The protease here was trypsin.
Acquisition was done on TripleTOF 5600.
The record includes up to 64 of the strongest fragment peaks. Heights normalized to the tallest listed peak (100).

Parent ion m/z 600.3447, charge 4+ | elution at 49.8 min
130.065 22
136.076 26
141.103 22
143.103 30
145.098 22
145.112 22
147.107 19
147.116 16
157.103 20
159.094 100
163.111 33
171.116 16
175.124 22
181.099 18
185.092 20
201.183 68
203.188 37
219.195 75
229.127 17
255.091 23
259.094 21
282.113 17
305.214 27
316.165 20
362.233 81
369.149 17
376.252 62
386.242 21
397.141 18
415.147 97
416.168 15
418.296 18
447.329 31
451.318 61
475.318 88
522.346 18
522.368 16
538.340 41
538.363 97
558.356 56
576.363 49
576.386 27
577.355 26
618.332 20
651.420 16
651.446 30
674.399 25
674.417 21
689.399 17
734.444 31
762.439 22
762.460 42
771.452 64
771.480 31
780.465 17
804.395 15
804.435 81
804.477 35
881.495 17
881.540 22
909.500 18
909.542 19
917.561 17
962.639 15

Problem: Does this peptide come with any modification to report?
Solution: Yes: an iTRAQ 8-plex tag on the N-terminus and an iTRAQ 8-plex tag on K16.

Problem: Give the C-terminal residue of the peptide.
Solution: The residue is lysine (K).

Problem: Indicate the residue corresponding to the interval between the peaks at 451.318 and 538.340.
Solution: The distance between the peaks is 87.022, which fits the residue mass of serine (S), 87.032.

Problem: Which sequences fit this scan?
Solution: (itraq8)-GLTWFIPSDDPTLISK(itraq8) - 0.99

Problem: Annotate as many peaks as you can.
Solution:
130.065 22 ?
136.076 26 ?
141.103 22 ?
143.103 30 ?
145.098 22 ?
145.112 22 ?
147.107 19 ?
147.116 16 ?
157.103 20 ?
159.094 100 imm. W
163.111 33 ?
171.116 16 ?
175.124 22 ?
181.099 18 ?
185.092 20 ?
201.183 68 ?
203.188 37 ?
219.195 75 ?
229.127 17 ?
255.091 23 ?
259.094 21 ?
282.113 17 ?
305.214 27 tag ion
316.165 20 ?
362.233 81 b1
369.149 17 ?
376.252 62 ?
386.242 21 ?
397.141 18 ?
415.147 97 internal PSDD
416.168 15 ?
418.296 18 ?
447.329 31 a2
451.318 61 y1
475.318 88 b2
522.346 18 ?
522.368 16 ?
538.340 41 y2
538.363 97 ?
558.356 56 b3-18
576.363 49 b3
576.386 27 ?
577.355 26 ?
618.332 20 ?
651.420 16 ?
651.446 30 y3
674.399 25 ?
674.417 21 ?
689.399 17 ?
734.444 31 a4
762.439 22 b4
762.460 42 ?
771.452 64 ?
771.480 31 ?
780.465 17 ?
804.395 15 ?
804.435 81 ?
804.477 35 ?
881.495 17 ?
881.540 22 ?
909.500 18 b5
909.542 19 ?
917.561 17 ?
962.639 15 ?

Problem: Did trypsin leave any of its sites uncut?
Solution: Count: 0.

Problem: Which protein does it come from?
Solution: AAA+ ATPase domain-containing protein (Ahy_A03g010386, A0A445DM32), residues 529 to 544.